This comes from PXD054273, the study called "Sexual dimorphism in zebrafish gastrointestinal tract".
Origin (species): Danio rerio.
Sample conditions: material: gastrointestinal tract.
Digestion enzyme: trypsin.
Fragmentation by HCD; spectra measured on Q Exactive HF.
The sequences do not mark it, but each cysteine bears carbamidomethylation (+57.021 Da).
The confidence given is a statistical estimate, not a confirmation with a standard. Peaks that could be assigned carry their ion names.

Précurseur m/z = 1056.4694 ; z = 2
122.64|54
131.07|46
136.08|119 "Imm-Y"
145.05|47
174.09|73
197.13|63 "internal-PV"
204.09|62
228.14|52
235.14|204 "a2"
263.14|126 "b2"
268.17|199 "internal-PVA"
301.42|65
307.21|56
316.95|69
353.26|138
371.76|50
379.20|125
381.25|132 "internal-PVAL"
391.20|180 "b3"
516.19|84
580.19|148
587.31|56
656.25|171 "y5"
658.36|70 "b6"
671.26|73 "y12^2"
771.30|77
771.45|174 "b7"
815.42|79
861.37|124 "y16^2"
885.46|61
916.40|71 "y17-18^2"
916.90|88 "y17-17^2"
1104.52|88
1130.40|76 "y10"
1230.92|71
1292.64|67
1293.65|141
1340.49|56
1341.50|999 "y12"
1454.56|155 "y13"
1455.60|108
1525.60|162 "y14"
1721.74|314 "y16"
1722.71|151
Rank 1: YVQPVALPNGCAADGTM(+31.99)CR 0.40
Observed mass: 2110.924 Da